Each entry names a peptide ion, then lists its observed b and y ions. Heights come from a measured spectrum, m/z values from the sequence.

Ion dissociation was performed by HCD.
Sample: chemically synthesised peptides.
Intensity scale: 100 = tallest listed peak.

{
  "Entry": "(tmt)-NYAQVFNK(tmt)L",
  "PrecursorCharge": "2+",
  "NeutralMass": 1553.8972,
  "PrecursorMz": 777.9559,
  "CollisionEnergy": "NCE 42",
  "x": [344.213, 489.360, 507.276, 578.314, 603.403, 706.372, 750.471, 805.441, 849.540, 952.509, 977.598, 1048.635, 1066.552, 1211.699],
  "y": [100, 21, 60, 57, 23, 83, 28, 28, 11, 8, 5, 5, 6, 3],
  "label": ["b1", "y2", "b2", "b3", "y3", "b4", "y4", "b5", "y5", "b6", "y6", "y7", "b7", "y8"]
}

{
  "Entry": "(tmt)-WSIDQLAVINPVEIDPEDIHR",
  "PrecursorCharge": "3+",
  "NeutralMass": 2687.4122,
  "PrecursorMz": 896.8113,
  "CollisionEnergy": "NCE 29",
  "x": [175.119, 312.178, 383.696, 416.250, 425.262, 441.209, 503.282, 540.289, 611.807, 616.366, 660.333, 669.331, 717.355, 731.393, 766.384, 859.451, 881.411, 972.535, 994.495, 1043.572, 1123.538, 1142.641, 1222.606, 1255.725, 1319.659, 1369.768, 1433.702, 1546.786, 1645.854],
  "y": [9, 4, 5, 4, 17, 1, 4, 6, 1, 13, 15, 2, 3, 20, 100, 68, 21, 23, 21, 71, 30, 53, 12, 19, 61, 17, 26, 9, 1],
  "label": ["y1", "y2", "y6^2+", "b1", "y3", "y7^2+", "b2", "y4", "y10^2+", "b3", "y11^2+", "y5", "y12^2+", "b4", "y6", "b5", "y7", "b6", "y8", "b7", "y9", "b8", "y10", "b9", "y11", "b10", "y12", "y13", "y14"]
}

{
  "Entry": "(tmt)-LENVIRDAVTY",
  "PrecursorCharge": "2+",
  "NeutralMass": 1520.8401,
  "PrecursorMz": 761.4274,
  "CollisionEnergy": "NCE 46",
  "x": [182.081, 283.129, 343.254, 472.297, 477.800, 535.314, 570.832, 586.340, 685.408, 724.362, 798.492, 837.446, 936.515, 1050.558, 1069.620, 1140.657, 1179.600],
  "y": [14, 9, 22, 31, 6, 25, 4, 100, 90, 5, 21, 4, 4, 10, 3, 4, 4],
  "label": ["y1", "y2", "b1", "b2", "b6^2+", "b7^2+", "b8^2+", "b3", "b4", "y6", "b5", "y7", "y8", "y9", "b7", "b8", "y10"]
}

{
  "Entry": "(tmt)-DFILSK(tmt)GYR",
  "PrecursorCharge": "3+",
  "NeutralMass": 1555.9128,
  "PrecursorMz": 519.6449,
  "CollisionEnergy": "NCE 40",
  "x": [175.119, 338.182, 345.197, 376.734, 395.204, 476.793, 492.266, 533.335, 581.865, 605.350, 606.869, 610.376, 718.434, 752.462, 805.466, 839.494, 952.578],
  "y": [98, 4, 89, 3, 11, 9, 100, 8, 10, 74, 18, 14, 22, 4, 14, 12, 10],
  "label": ["y1", "y2", "b1", "y4^2+", "y3", "y6^2+", "b2", "y7^2+", "b6^2+", "b3", "y8^2+", "b7^2+", "b4", "y4", "b5", "y5", "y6"]
}

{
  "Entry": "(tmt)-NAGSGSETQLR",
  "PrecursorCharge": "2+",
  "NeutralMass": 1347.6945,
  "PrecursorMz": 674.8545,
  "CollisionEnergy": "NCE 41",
  "x": [175.119, 288.203, 344.213, 415.250, 472.272, 517.309, 559.304, 616.325, 703.357, 790.405, 832.400, 877.437, 933.448, 934.459, 1005.496, 1061.506],
  "y": [100, 9, 73, 20, 27, 42, 21, 28, 36, 8, 69, 10, 27, 36, 34, 26],
  "label": ["y1", "y2", "b1", "b2", "b3", "y4", "b4", "b5", "b6", "y7", "b7", "y8", "b8", "y9", "y10", "b9"]
}

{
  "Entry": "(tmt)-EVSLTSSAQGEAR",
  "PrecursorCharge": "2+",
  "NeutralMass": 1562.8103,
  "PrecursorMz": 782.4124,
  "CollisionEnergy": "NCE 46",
  "x": [175.119, 246.156, 359.213, 375.199, 432.220, 458.281, 545.313, 560.279, 631.316, 658.397, 718.348, 759.445, 805.380, 846.477, 906.428, 933.509, 1004.546, 1019.512, 1106.544, 1132.605, 1205.612, 1389.706],
  "y": [48, 51, 100, 3, 10, 38, 69, 7, 9, 40, 10, 24, 12, 14, 12, 12, 4, 6, 13, 2, 13, 4],
  "label": ["y1", "y2", "b1", "y3", "y4", "b2", "b3", "y5", "y6", "b4", "y7", "b5", "y8", "b6", "y9", "b7", "b8", "y10", "y11", "b9", "y12", "b12"]
}

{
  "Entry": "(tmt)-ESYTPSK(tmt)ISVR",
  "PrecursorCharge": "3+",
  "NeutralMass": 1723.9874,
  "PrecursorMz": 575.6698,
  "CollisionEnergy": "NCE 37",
  "x": [175.119, 274.187, 359.213, 361.219, 446.245, 474.303, 508.327, 558.851, 609.308, 626.353, 640.382, 682.895, 683.898, 710.356, 726.411, 775.945, 894.441, 918.593, 1015.646, 1116.694, 1279.757, 1366.789],
  "y": [100, 6, 37, 9, 40, 8, 39, 14, 63, 68, 17, 33, 74, 67, 64, 60, 8, 8, 58, 10, 5, 7],
  "label": ["y1", "y2", "b1", "y3", "b2", "y4", "y7^2+", "y8^2+", "b3", "b7^2+", "y9^2+", "b8^2+", "y10^2+", "b4", "b9^2+", "b10^2+", "b6", "y6", "y7", "y8", "y9", "y10"]
}